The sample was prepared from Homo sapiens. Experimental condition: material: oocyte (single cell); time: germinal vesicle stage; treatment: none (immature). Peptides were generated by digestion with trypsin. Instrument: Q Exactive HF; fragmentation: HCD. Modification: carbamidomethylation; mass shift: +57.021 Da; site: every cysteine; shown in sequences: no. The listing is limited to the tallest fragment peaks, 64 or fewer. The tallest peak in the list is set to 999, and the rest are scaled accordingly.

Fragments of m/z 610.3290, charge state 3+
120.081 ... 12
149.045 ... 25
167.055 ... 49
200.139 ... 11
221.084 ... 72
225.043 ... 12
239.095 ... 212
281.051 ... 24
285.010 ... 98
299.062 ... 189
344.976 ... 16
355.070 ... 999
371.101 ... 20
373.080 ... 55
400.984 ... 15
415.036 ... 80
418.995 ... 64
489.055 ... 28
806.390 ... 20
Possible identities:
* NLQALLEQLSQDELSK (prob. 60%)
* something else (prob. 40%)
Observed mass: 1827.965 Da
Fragment matches: 806.39 is y7, 200.14 is a2